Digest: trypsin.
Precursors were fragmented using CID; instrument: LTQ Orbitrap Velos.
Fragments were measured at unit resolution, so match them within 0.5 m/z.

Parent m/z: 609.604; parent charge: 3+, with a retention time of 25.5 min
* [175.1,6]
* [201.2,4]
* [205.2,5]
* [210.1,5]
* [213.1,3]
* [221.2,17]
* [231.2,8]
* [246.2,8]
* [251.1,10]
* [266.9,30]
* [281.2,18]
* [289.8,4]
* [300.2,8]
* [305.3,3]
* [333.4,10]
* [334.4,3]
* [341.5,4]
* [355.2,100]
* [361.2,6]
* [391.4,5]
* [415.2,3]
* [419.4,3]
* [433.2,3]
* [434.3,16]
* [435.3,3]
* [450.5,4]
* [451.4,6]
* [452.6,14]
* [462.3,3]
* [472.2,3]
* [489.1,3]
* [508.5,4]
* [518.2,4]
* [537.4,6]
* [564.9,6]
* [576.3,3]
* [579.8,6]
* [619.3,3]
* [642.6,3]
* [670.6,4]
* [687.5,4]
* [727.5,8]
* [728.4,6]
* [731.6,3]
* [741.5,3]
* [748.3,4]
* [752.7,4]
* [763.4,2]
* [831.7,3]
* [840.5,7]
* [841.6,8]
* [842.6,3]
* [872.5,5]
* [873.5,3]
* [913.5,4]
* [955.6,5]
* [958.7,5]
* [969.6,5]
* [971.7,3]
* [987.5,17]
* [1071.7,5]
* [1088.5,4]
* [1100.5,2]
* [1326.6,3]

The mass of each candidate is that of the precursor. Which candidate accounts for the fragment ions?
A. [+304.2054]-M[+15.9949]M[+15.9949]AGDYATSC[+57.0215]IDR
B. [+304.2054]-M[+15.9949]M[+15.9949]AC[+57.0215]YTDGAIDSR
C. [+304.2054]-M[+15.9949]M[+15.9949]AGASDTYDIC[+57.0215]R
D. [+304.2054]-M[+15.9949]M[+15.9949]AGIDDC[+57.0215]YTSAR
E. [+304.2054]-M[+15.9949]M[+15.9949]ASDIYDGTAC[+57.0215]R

Option D: [+304.2054]-M[+15.9949]M[+15.9949]AGIDDC[+57.0215]YTSAR.

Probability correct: 0.99
What each peak is: {"y2": 246.2, "b2²⁺": 300.2, "y3": 333.4, "y4": 434.3, "y4 M+1": 435.3, "b4": 727.5, "b5": 840.5, "y7": 872.5, "y7 M+1": 873.5, "b6": 955.6, "y8": 987.5, "y9": 1100.5}